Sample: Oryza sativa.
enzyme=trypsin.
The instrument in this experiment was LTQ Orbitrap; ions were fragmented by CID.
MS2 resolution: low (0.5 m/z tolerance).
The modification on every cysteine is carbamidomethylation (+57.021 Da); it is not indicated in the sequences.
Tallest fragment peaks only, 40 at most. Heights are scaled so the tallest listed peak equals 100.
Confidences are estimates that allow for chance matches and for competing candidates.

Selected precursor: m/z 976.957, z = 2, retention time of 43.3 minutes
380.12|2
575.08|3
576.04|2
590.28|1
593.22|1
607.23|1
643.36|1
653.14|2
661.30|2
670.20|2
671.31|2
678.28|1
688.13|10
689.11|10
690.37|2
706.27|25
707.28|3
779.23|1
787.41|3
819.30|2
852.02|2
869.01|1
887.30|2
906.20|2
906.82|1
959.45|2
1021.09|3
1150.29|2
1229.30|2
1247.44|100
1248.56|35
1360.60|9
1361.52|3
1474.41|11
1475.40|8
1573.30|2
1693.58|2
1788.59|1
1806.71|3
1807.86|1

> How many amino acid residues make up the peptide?
The peptide has 17 residues.

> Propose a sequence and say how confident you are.
SYEVNLPEDSSEDEVLK - 0.99

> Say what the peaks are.
819.30 y(7)+, 906.20 y(8)+ +S, 1247.44 y(11)+ +PED, 1360.60 y(12)+ +L, 1474.41 y(13)+ +N, 787.41 y(14)++ +V, 706.27 b(6)+, 1693.58 b(15)+, 1806.71 b(16)+ +L, 1229.30 y(11)-H2O+, 575.08 b(5)-H2O+, 688.13 b(6)-H2O+, 689.11 b(6)-NH3+, 707.28 b(6)+ M+1, 1248.56 y(11)+ M+1, 1361.52 y(12)+ M+1, 1475.40 y(13)+ M+1, 1807.86 b(16)+ M+1

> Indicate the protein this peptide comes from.
Os02g0120900 protein (Os02g0120900, A0A0N7KEK9), residues 142 to 158 (shared; other genes: 1).

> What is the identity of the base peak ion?
The m/z 1247.44 peak is y(11)+, meaning the last 11 residues (PEDSSEDEVLK), charge 1+.

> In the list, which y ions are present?
y7, y8, y11, y12, y13 and y14.

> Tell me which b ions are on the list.
b6, b15 and b16.